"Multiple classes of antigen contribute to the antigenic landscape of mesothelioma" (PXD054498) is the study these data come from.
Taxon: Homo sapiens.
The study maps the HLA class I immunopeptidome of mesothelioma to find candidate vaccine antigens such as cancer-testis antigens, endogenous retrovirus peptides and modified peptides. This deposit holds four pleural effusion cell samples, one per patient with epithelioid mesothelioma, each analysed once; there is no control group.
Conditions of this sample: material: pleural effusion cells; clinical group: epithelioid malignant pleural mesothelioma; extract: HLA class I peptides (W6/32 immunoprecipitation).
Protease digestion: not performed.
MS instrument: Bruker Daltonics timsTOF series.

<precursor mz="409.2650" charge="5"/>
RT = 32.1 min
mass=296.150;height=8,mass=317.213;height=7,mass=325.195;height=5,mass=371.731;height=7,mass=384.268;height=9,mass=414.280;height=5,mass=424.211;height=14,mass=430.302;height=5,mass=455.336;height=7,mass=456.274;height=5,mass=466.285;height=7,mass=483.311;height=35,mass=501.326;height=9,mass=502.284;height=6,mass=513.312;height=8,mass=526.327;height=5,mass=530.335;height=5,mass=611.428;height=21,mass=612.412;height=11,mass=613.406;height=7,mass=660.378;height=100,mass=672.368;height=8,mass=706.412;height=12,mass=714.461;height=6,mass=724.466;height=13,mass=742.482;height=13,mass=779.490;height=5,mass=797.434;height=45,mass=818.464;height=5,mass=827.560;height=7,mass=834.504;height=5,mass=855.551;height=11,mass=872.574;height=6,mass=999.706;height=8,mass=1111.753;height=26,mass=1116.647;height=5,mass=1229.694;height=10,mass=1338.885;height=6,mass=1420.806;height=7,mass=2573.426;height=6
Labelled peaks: 317.213 (y3 +GKL) | 430.302 (y4 +L) | 706.412 (y6 +FE) | 834.504 (y7 +K) | 466.285 (y8^2 +P) | 530.335 (y9^2 +K) | 384.268 (b3 +VRK) | 611.428 (b5 +VK) | 742.482 (b6 +M) | 371.731 (b6^2) | 855.551 (b7 +L) | 1111.753 (b9 +KK) | 724.466 (b6-18) | 483.311 (b8-18^2) | 827.560 (a7) | 501.326 (internal KMLK) | 672.368 (internal PKFELG)
Peptide matches: {"VRKVKMLKKPKFELGKL": "firm"}
Modified residues: none; Molecular formula: C96H172N26O20S; Theoretical neutral mass: 2041.2962 Da; Mass error: -3.7 ppm; Matched intensity: 41%; Bond coverage: 10 of 16; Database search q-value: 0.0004; Source protein: Small ribosomal subunit protein eS1 (RPS3A, P61247); Residues: 212-228